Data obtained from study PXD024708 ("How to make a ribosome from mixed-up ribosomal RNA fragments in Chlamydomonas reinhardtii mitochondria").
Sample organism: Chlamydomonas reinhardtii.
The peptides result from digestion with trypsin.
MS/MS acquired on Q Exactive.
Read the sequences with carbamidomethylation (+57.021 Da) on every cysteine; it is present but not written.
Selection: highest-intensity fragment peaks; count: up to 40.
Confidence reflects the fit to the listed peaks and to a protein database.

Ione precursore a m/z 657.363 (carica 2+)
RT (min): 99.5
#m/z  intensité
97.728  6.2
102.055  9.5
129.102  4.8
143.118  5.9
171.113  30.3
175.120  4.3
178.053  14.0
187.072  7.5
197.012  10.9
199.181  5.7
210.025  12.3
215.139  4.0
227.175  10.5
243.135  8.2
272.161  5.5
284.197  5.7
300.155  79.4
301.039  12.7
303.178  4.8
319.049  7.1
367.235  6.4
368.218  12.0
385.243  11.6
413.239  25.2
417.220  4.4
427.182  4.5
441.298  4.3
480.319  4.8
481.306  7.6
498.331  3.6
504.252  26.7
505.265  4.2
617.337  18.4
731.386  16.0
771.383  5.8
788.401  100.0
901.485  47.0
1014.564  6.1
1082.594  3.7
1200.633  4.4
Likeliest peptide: LGELLGNLSNAGR, high, 99%
Mods: none | Formula: C55H96N18O19 | Calculated mass: 1312.7099 Da | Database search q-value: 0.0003 | Measured neutral mass: 1312.711 Da
Matched peaks:
imm E: 102.055
a2: 143.118
b2: 171.113
y1: 175.120
int(GE): 187.072
int(LL-CO): 199.181
int(EL-CO): 215.139
int(LL): 227.175
int(EL): 243.135
a3: 272.161
int(LLG): 284.197
b3: 300.155
y3: 303.178
a4: 385.243
b4: 413.239
y4: 417.220
y5: 504.252
y6: 617.337
y7: 731.386
y8: 788.401
y9: 901.485
y10: 1014.564
b11: 1082.594
y12: 1200.633